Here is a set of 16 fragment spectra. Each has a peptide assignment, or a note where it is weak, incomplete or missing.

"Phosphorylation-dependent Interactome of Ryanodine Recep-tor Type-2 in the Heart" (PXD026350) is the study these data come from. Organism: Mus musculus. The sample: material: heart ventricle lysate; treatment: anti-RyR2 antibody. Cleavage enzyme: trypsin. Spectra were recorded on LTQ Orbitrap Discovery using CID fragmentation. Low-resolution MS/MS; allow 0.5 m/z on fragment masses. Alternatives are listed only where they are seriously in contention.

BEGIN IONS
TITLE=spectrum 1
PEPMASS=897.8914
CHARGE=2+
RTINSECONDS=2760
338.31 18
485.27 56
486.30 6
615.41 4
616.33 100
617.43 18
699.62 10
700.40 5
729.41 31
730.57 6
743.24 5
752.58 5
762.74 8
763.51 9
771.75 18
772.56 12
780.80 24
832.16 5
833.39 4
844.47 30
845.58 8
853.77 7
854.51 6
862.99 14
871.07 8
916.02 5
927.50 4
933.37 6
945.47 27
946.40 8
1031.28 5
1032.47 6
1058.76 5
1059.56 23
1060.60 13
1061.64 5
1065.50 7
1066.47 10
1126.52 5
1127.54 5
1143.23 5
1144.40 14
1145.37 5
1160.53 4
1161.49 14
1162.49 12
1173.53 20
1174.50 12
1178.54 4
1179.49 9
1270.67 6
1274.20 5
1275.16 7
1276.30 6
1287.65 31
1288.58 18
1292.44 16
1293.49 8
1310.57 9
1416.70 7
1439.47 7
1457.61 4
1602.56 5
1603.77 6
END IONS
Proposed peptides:
1) SFGSQN[+0.9840]NNTDIMFYR [low, 40%]
2) SFGSQ[+0.9840]NNNTDIMFYR [very low, 35%]
3) SFGSQNNN[+0.9840]TDIMFYR [very low, 10%]
4) SFGSQNN[+0.9840]NTDIMFYR [very low, 10%]
Localization is not certain.
Taxon: Mus musculus
Peaks accounted for, assuming the first:
338.31,y2
485.27,y3
486.30,y3 isotope
616.33,y4
617.43,y4 isotope
729.41,y5
730.57,y5 isotope
752.58,y12++
780.80,y13++
844.47,y6
845.58,y6 isotope
854.51,y14++
927.50,y7-H2O
933.37,b9-H2O
945.47,y7
946.40,y7 isotope
1059.56,y8
1060.60,y8 isotope
1066.47,b10
1161.49,b11-H2O
1173.53,y9
1174.50,y9 isotope
1179.49,b11
1270.67,y10-H2O
1288.58,y10
1310.57,b12
1416.70,y11
1457.61,b13
1603.77,b14-NH3

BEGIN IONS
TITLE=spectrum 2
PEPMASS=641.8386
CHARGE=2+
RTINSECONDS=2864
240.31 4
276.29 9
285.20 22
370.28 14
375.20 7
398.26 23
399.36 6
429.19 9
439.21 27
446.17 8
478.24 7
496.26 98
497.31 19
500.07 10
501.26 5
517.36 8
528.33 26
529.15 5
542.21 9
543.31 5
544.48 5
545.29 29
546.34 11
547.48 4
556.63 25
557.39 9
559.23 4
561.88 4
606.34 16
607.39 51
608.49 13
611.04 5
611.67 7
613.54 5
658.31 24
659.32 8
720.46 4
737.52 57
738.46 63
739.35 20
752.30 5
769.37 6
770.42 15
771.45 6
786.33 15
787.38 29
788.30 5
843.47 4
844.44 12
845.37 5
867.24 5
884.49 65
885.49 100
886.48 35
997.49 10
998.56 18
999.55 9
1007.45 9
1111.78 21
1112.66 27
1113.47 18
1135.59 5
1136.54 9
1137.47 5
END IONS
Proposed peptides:
1) AVNLFLQ[+0.9840]GYEK [high, 95%]
PTMs: deamidation on Q7 | Chemical formula: C60H91N13O18 | Precursor error: +1.7 ppm | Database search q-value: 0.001 | Taxon: Mus musculus
Peaks accounted for:
276.29,y2
285.20,b3
370.28,a4
398.26,b4
399.36,b4 isotope
439.21,y3
478.24,y4-H2O
496.26,y4
497.31,y4 isotope
500.07,y8++
517.36,a5
528.33,b5-NH3
529.15,b5-NH3 isotope
545.29,b5
546.34,b5 isotope
606.34,y10++
658.31,b6
659.32,b6 isotope
720.46,y6-H2O
738.46,y6
739.35,y6 isotope
769.37,b7-H2O
770.42,b7-NH3
771.45,b7-NH3 isotope
787.38,b7
788.30,b7 isotope
844.44,b8
845.37,b8 isotope
885.49,y7
886.48,y7 isotope
998.56,y8
999.55,y8 isotope
1007.45,b9
1112.66,y9
1113.47,y9 isotope
1136.54,b10
1137.47,b10 isotope

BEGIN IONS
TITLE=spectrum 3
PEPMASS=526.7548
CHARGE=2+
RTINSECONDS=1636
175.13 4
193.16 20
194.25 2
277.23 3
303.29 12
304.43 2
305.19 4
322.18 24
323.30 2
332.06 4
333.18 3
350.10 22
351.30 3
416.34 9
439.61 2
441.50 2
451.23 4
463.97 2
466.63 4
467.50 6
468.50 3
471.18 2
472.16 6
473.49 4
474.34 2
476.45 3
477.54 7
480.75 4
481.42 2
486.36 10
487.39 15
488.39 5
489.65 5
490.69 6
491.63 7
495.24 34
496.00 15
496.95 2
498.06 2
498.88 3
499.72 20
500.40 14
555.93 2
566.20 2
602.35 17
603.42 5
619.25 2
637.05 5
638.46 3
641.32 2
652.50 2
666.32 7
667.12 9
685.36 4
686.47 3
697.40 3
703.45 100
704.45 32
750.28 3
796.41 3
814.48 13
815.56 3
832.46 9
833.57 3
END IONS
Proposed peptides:
1) [+57.0215]-YETDAIQR [moderate, 65%]
Peaks accounted for:
175.13,y1
193.16,a1
303.29,y2
322.18,a2
350.10,b2
351.30,b2 isotope
416.34,y3
451.23,b3
487.39,y4
488.39,y4 isotope
566.20,b4
602.35,y5
603.42,y5 isotope
619.25,b5-H2O
685.36,y6-H2O
703.45,y6
704.45,y6 isotope
814.48,y7-H2O
815.56,y7-H2O isotope
832.46,y7
833.57,y7 isotope

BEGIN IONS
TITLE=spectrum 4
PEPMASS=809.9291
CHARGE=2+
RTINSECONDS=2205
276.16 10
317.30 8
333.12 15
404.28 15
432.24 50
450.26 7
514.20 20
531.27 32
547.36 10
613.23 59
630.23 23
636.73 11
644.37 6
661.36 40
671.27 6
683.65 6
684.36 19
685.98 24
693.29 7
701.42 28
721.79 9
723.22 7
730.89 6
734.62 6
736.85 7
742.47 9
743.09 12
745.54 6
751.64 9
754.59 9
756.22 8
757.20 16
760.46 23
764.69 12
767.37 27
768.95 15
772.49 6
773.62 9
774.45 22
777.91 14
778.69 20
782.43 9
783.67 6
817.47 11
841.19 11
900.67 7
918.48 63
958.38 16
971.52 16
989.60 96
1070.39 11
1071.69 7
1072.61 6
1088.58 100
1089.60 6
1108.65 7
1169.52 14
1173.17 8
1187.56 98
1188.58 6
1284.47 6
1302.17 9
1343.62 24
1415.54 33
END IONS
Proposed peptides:
1) [+57.0215]-AM[+15.9949]GVVVATGVNTEIGK [high, 85%]
PTMs: carbamidomethylation on the N-terminus and oxidation on M2 | Chemical formula: C68H119N19O24S | Precursor error: +2.5 ppm | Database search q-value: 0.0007 | Taxon: Mus musculus
Peaks accounted for:
276.16,b2
317.30,y3
333.12,b3
404.28,a4
432.24,b4
531.27,b5
547.36,y5
630.23,b6
661.36,y6
701.42,b7
742.47,y7-H2O
760.46,y7
774.45,a8
817.47,y8
900.67,y9-H2O
918.48,y9
958.38,b10
971.52,y10-H2O
989.60,y10
1071.69,y11-NH3
1088.58,y11
1089.60,y11 isotope
1187.56,y12
1188.58,y12 isotope
1284.47,b13-H2O
1343.62,y14
1415.54,b14

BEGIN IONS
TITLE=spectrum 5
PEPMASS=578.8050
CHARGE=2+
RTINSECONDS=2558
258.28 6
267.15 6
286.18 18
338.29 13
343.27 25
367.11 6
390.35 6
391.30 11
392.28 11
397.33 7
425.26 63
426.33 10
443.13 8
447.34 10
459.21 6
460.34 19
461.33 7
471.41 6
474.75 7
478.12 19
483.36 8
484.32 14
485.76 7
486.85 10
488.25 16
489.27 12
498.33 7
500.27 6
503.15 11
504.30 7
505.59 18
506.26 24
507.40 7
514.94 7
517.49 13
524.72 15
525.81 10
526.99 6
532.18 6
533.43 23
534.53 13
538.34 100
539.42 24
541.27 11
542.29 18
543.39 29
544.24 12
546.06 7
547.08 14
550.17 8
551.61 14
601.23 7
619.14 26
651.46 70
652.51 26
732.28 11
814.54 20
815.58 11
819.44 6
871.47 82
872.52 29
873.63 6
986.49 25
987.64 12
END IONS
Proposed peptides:
1) [+57.0215]-IDGYIISYR [high, 85%]
PTMs: carbamidomethylation on the N-terminus | Chemical formula: C53H81N13O16 | Precursor error: +2.6 ppm | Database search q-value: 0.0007 | Taxon: Mus musculus
Peaks accounted for:
258.28,a2
286.18,b2
338.29,y2
343.27,b3
425.26,y3
426.33,y3 isotope
488.25,b4-H2O
506.26,b4
507.40,b4 isotope
538.34,y4
539.42,y4 isotope
601.23,b5-H2O
651.46,y5
652.51,y5 isotope
732.28,b6
814.54,y6
815.58,y6 isotope
819.44,b7
871.47,y7
872.52,y7 isotope
986.49,y8
987.64,y8 isotope

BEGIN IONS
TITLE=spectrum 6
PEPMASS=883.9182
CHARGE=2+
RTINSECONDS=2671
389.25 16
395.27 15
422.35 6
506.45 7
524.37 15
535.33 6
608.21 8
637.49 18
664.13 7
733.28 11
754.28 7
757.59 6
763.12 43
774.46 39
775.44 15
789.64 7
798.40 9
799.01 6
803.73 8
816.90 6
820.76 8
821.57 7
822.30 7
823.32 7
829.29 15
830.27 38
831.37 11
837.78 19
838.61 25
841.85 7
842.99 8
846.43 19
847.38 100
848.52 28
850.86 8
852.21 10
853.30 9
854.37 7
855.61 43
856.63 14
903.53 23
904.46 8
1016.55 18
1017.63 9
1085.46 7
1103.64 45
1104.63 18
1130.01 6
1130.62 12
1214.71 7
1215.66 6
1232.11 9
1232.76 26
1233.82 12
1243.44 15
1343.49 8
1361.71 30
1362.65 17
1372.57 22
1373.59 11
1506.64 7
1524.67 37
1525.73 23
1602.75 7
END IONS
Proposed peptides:
1) [+57.0215]-NAYEESLEHLETFK [high, 85%]
PTMs: carbamidomethylation on the N-terminus | Chemical formula: C78H115N19O28 | Precursor error: +3.4 ppm | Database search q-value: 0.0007
Peaks accounted for:
389.25,b3-NH3
395.27,y3
506.45,y4-H2O
524.37,y4
535.33,b4
637.49,y5
733.28,b6-H2O
763.12,y12++
774.46,y6
775.44,y6 isotope
798.40,y13++
846.43,b7-H2O
847.38,b7-NH3
848.52,b7-NH3 isotope
903.53,y7
904.46,y7 isotope
1016.55,y8
1017.63,y8 isotope
1085.46,y9-H2O
1103.64,y9
1104.63,y9 isotope
1130.62,b9
1214.71,y10-H2O
1232.76,y10
1233.82,y10 isotope
1361.71,y11
1362.65,y11 isotope
1372.57,b11
1373.59,b11 isotope
1506.64,y12-H2O
1524.67,y12
1525.73,y12 isotope
1602.75,b13-H2O

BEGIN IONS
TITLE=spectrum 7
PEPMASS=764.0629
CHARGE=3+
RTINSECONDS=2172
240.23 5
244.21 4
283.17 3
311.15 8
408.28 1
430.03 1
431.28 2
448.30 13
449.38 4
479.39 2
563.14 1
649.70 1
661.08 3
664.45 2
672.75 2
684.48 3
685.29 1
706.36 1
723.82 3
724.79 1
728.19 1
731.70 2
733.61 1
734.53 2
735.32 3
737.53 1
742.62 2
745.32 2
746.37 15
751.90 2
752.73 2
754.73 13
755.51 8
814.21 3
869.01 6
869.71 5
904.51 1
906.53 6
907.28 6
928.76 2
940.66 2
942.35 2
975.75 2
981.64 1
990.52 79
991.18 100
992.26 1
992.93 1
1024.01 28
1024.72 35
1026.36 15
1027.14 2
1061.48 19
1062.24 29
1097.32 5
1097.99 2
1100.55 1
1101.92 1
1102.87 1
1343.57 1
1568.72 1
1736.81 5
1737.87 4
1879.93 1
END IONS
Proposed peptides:
1) PAAAPAPAASAAPEPLKDSAFDPK [high, 90%]
PTMs: none | Chemical formula: C103H160N26O33 | Precursor error: +1.2 ppm | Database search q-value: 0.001 | Taxon: Mus musculus
Peaks accounted for:
240.23,b3
244.21,y2
283.17,a4
311.15,b4
479.39,b6
661.08,y20+++
664.45,y6
672.75,y12++
684.48,y21+++
906.53,y18++
907.28,y8
942.35,y19++
990.52,y20++
1024.01,b22++
1026.36,y21++
1061.48,y22++
1097.32,y23++

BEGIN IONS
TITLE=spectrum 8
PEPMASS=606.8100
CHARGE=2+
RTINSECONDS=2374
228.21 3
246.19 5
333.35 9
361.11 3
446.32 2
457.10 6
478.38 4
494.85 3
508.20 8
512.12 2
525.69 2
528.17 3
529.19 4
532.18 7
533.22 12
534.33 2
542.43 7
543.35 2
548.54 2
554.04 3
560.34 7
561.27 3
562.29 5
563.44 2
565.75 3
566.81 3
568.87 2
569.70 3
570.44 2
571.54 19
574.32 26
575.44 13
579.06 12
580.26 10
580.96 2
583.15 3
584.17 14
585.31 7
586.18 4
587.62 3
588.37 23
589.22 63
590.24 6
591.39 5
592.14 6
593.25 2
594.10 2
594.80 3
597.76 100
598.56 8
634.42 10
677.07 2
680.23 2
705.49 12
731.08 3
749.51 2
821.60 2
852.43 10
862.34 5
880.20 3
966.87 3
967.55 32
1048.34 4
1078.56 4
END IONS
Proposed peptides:
1) [+57.0215]-STDFATSLSVK [low, 60%]
Peaks accounted for:
333.35,y3
361.11,b3
446.32,y4
508.20,b4
533.22,y5
534.33,y5 isotope
597.76,precursor-H2O++
634.42,y6
680.23,b6
705.49,y7
852.43,y8
862.34,b8-H2O
967.55,y9

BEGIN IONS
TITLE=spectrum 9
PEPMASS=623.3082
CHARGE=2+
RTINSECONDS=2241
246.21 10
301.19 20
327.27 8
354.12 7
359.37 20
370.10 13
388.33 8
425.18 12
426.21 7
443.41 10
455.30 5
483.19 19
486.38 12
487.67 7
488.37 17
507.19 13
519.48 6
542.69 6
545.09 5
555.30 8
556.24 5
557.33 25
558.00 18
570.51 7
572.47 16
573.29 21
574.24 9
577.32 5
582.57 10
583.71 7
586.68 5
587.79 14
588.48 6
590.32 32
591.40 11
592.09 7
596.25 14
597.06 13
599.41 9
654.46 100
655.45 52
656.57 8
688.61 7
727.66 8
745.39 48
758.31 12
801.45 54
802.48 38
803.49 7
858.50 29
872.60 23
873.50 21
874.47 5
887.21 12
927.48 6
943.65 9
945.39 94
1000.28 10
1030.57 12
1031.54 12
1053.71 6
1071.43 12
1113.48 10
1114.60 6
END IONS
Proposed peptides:
1) [+57.0215]-DQSLQEELAR [low, 60%]
2) D[+57.0215]QSLQEELAR [very low, 5%]
Localization is not certain.
Peaks accounted for, assuming the first:
246.21,y2
301.19,b2
359.37,y3
370.10,b3-H2O
388.33,b3
483.19,b4-H2O
488.37,y4
745.39,y6
758.31,b6
858.50,y7
927.48,y8-H2O
945.39,y8
1071.43,b9

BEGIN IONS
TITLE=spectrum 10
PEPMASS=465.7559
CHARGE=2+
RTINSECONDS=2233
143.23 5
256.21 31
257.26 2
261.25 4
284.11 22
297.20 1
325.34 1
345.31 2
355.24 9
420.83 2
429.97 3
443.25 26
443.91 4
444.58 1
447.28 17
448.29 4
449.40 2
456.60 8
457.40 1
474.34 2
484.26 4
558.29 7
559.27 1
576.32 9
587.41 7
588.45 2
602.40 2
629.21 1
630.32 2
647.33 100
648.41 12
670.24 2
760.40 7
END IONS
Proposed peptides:
1) [+57.0215]-IIYEAHK [high, 85%]
PTMs: carbamidomethylation on the N-terminus | Chemical formula: C43H67N11O12 | Precursor error: +0.2 ppm | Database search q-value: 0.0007
Peaks accounted for:
143.23,a1
256.21,a2
284.11,y2 or b2
355.24,y3
447.28,b3
448.29,b3 isotope
484.26,y4
558.29,b4-H2O
559.27,b4-H2O isotope
576.32,b4
647.33,y5
648.41,y5 isotope
760.40,y6

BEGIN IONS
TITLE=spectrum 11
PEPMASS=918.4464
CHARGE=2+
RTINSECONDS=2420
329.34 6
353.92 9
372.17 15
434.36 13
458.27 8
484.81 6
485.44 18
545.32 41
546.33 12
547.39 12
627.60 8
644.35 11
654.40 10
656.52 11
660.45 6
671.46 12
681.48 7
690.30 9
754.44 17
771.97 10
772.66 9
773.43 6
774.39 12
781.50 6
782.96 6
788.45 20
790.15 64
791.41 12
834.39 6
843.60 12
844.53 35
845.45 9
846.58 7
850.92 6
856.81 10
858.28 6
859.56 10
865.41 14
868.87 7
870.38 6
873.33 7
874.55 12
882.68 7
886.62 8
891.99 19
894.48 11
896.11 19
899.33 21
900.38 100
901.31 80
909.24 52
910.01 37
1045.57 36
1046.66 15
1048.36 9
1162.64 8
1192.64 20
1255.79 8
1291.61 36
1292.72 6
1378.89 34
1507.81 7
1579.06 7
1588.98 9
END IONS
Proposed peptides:
1) [+57.0215]-AEAEWFKENEPLSTK [low, 60%]
2) AE[+57.0215]AEWFKENEPLSTK [very low, 10%]
Localization is not certain.
Peaks accounted for, assuming the first:
329.34,b3
458.27,b4
545.32,y5
546.33,y5 isotope
644.35,b5
754.44,y12++
788.45,y7
790.15,y13++
791.41,b6
909.24,precursor-H2O++
1045.57,y9
1046.66,y9 isotope
1048.36,b8
1162.64,b9
1192.64,y10
1291.61,b10
1292.72,b10 isotope
1378.89,y11
1507.81,y12

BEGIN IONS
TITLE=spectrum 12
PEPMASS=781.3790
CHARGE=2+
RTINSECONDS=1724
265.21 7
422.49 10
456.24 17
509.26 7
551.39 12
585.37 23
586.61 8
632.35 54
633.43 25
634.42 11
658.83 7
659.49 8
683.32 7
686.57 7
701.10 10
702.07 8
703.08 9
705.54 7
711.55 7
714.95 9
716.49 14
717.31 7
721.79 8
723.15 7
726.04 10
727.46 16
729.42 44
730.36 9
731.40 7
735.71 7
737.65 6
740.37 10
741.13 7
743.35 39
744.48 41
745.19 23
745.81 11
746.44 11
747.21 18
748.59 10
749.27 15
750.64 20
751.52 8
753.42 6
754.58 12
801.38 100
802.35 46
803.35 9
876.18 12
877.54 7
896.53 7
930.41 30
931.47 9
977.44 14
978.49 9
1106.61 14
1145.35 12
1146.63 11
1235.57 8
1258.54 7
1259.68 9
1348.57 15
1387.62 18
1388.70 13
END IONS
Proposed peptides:
1) [+57.0215]-RLEETDESQLER [moderate, 65%]
Peaks accounted for:
456.24,b3
509.26,b8++
585.37,b4
632.35,y5
633.43,y5 isotope
743.35,y6-H2O
801.38,b6
802.35,b6 isotope
930.41,b7
931.47,b7 isotope
977.44,y8
978.49,y8 isotope
1106.61,y9
1145.35,b9
1235.57,y10
1258.54,b10
1348.57,y11
1387.62,b11
1388.70,b11 isotope

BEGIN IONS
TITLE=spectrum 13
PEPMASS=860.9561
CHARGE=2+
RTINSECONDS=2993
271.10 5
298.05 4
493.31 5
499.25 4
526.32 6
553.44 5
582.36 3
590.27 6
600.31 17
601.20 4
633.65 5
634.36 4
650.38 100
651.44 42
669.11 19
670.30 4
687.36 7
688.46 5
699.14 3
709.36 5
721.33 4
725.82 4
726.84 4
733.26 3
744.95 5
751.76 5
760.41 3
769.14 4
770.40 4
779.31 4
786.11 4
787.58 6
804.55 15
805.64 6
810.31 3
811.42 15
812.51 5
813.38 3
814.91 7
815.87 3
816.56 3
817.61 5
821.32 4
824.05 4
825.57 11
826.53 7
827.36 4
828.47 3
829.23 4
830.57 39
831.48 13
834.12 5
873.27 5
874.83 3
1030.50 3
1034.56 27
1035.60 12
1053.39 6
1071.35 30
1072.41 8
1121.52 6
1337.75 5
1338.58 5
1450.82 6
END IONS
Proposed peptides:
1) [+57.0215]-NVLDTSWPTPPPALR [moderate, 75%]
Peaks accounted for:
271.10,b2
499.25,b4
553.44,y5
582.36,b5-H2O
600.31,b5
601.20,b5 isotope
650.38,y6
651.44,y6 isotope
687.36,b6
873.27,b7
1034.56,y9
1035.60,y9 isotope
1071.35,b9
1072.41,b9 isotope
1121.52,y10
1337.75,y12
1338.58,y12 isotope
1450.82,y13

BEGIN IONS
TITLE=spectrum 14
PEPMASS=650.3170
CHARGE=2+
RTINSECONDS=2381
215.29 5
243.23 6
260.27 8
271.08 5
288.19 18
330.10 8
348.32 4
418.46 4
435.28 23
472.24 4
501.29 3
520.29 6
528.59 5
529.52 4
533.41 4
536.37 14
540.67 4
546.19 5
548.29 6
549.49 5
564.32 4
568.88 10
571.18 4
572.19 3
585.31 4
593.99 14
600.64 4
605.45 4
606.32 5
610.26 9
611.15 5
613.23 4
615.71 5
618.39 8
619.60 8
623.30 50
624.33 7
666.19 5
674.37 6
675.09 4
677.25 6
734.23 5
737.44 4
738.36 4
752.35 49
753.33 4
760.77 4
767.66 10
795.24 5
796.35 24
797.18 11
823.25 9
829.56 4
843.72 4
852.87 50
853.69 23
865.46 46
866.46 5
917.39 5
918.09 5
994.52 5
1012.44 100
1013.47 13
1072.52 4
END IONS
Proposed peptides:
1) LC[+71.0371]FLESTSNSK [high, 90%]
PTMs: propionamide on C2 | Chemical formula: C55H90N14O20S | Precursor error: +1.4 ppm | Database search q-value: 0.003 | Taxon: Mus musculus
Peaks accounted for:
260.27,a2
288.19,b2
348.32,y3
435.28,y4 or b3
520.29,a4
536.37,y5
548.29,b4
593.99,y10++
606.32,y6-NH3
623.30,y6
624.33,y6 isotope
752.35,y7
753.33,y7 isotope
865.46,y8
866.46,y8 isotope
994.52,y9-H2O
1012.44,y9
1013.47,y9 isotope

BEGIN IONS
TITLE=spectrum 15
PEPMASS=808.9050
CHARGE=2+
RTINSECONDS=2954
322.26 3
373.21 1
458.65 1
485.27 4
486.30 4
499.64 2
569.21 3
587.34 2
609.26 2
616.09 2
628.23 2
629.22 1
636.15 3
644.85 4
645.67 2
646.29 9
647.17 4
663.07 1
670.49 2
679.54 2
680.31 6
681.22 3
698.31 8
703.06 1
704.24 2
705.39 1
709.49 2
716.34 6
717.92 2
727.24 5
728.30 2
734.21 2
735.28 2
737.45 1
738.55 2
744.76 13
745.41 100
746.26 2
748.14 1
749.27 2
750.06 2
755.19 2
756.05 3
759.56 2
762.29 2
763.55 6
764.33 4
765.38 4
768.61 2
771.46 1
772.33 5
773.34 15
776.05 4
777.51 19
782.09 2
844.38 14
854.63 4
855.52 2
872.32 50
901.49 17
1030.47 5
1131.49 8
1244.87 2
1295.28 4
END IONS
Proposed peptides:
1) [+57.0215]-VSELTEGVPYYFR [moderate, 70%]
Peaks accounted for:
322.26,y2
485.27,y3
569.21,b5-H2O
698.31,b6-H2O
716.34,b6
727.24,y5-H2O
745.41,y5
746.26,y5 isotope
773.34,b7
844.38,y6
872.32,b8
901.49,y7
1030.47,y8
1131.49,y9

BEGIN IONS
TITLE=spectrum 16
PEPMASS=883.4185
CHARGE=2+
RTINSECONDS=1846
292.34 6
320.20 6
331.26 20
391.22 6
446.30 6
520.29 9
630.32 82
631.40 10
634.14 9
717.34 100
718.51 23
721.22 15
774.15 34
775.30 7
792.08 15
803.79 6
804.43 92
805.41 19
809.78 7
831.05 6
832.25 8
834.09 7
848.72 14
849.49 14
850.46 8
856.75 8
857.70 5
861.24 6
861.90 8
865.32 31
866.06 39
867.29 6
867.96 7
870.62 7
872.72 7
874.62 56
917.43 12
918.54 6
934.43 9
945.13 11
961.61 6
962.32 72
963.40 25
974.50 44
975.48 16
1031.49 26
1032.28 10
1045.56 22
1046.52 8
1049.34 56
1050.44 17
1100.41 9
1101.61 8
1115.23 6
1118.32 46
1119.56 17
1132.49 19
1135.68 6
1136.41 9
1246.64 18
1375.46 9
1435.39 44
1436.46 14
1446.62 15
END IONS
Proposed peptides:
1) [+57.0215]-VYAENSAGLSSPSDPSK [moderate, 75%]
Peaks accounted for:
292.34,a2
320.20,b2
331.26,y3
391.22,b3
446.30,y4
520.29,b4
630.32,y6
631.40,y6 isotope
634.14,b5
717.34,y7
718.51,y7 isotope
721.22,b6
774.15,b7-H2O
804.43,y8
805.41,y8 isotope
832.25,b8-NH3
874.62,precursor-H2O++
917.43,y9
918.54,y9 isotope
934.43,a9
962.32,b9
963.40,b9 isotope
974.50,y10
975.48,y10 isotope
1031.49,b10-H2O
1045.56,y11
1046.52,y11 isotope
1049.34,b10
1050.44,b10 isotope
1132.49,y12
1136.41,b11
1246.64,y13
1375.46,y14
1435.39,b14
1436.46,b14 isotope
1446.62,y15